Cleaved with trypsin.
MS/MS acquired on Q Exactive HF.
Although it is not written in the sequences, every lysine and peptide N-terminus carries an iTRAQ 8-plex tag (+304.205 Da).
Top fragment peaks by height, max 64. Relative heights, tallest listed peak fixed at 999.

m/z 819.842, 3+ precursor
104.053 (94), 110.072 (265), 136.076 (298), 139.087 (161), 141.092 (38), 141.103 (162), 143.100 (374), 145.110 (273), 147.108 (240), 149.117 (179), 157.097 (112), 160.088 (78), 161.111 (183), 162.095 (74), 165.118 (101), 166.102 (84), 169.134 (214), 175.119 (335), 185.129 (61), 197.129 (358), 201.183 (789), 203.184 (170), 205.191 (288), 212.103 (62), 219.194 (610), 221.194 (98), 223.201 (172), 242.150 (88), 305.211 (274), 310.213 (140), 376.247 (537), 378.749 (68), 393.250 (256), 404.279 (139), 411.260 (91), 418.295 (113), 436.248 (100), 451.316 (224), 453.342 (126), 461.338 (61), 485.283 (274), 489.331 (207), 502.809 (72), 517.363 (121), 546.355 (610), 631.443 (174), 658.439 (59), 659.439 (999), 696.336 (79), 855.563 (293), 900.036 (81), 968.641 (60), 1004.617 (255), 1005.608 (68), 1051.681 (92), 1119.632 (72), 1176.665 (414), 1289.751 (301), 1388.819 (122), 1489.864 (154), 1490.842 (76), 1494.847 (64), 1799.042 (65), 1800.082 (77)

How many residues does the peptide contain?
Its length is 18 residues.

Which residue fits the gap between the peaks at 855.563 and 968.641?
A difference of 113.078 is observed; it matches leucine or isoleucine (L/I), residue mass 113.084.

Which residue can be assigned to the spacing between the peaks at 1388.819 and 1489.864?
The match is threonine (T): gap 101.045, residue mass 101.048.

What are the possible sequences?
ALGIPVITVLGDSKPNVR [99%]

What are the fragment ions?
659.439 b4, 546.355 b3, 376.247 b1, 1176.665 y8, 175.119 y1, 1289.751 y9, 855.563 b6, 305.211 intact tag, 485.283 y4, 1004.617 y6, 489.331 b2, 631.443 a4, 1489.864 y11, 310.213 IPV internal, 1388.819 y10, 1051.681 b8-18, 411.260 PVIT internal, 900.036 y14(2+), 1119.632 y7, 502.809 y6(2+), 1799.042 y14, 461.338 a2, 968.641 b7

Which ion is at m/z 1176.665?
The peak at m/z 1176.665 is y8: the last 8 residues (GDSKPNVR), charge 1+.

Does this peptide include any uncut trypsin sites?
Missed sites: 0.